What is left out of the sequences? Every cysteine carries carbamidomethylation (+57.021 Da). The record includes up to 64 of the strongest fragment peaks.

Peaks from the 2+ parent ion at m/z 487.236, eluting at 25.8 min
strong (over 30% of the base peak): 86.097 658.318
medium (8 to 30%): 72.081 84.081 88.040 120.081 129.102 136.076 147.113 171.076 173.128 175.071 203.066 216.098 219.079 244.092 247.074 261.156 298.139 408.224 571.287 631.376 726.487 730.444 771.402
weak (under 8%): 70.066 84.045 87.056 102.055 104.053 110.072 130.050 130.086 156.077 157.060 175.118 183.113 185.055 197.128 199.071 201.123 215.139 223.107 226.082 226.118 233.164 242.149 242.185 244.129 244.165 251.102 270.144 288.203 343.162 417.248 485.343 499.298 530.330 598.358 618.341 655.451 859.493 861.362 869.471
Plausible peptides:
1. DSLSYFNK: very strong, 99%
Chemical formula: C44H64N10O15; Calculated mass: 972.4553 Da; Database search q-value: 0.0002; From protein: Serine protease K12H4.7 (NEZAVI_LOCUS5398, A0A9P0ECV1); Taxon: Nezara viridula
Identified fragments: immonium K-NH3 = 84.081, immonium L/I = 86.097, immonium N = 87.056, a(1) = 88.040, immonium F = 120.081, y(1)-H2O = 129.102, y(1)-NH3 = 130.086, immonium Y = 136.076, y(1) = 147.113, int(SL-CO) = 173.128, a(2) = 175.071, int(SL-H2O) = 183.113, b(2)-H2O = 185.055, int(SL) = 201.123, b(2) = 203.066, int(SY-CO) = 223.107, y(2)-NH3 = 244.129, int(SY) = 251.102, y(2) = 261.156, b(3)-H2O = 298.139, y(3) = 408.224, y(4) = 571.287, y(5) = 658.318, y(6) = 771.402
Probable co-eluting peptide: NEVTIELR [z=2] - y(1) = 175.118, b(2) = 244.092, y(2) = 288.203, b(3) = 343.162, y(3) = 417.248, y(4) = 530.330, y(5) = 631.376, y(6) = 730.444, y(7) = 859.493

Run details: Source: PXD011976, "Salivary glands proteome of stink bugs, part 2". Derived from Nezara viridula. Sample conditions: material: salivary glands; sex and stage: mature female; extract: soluble protein extract, trypsin digest. The peptides result from digestion with trypsin. What were the spectra measured on? Q Exactive Plus.